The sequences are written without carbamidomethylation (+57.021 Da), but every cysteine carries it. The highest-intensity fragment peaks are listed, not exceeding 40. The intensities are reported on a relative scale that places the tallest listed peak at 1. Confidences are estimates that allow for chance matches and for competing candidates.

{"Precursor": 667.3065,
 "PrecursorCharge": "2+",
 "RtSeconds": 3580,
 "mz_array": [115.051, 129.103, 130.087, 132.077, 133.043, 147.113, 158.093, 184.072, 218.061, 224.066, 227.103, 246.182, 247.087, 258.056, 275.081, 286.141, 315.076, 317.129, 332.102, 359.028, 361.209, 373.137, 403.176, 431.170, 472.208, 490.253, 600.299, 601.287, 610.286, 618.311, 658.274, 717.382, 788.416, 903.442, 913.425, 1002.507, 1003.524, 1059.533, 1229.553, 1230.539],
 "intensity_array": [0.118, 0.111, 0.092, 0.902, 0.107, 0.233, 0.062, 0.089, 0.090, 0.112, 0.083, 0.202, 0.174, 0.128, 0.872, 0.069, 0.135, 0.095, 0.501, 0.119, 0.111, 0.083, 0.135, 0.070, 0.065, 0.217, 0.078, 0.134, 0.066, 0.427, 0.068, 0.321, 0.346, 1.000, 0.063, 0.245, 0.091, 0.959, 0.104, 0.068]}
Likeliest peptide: NCGVDAVQEDVK - very strong, 99%
Modified residues: only the fixed ones
Molecular formula: C53H88N16O22S
Theoretical neutral mass: 1332.5980 Da
Bonds covered: 11 of 11
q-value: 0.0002
Source protein: Capping protein regulator and myosin 1 linker 1 (CARMIL1, A0A1D5PTP4)
Residues: 707-718
Residues whose order the peaks leave open: none
Assignments:
129.103  y1-18
130.087  y1-17
133.043  C(cam) immonium
147.113  y1
218.061  int CG
246.182  y2
247.087  a2
258.056  b2-17
275.081  b2
286.141  int VDA
315.076  b3-17
317.129  int CGV
332.102  b3
361.209  y3
373.137  int QED
403.176  a4
431.170  b4
472.208  int VQED
490.253  y4
600.299  y5-18
601.287  y5-17
610.286  y11(2+)
618.311  y5
717.382  y6
788.416  y7
903.442  y8
1002.507  y9
1059.533  y10

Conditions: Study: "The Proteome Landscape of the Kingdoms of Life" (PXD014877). Recorded for this sample: organism: Gallus gallus; fraction: high-pH fraction 7. Proteins were cut into peptides with trypsin. Instrument used: Q Exactive. Fragmentation used: HCD.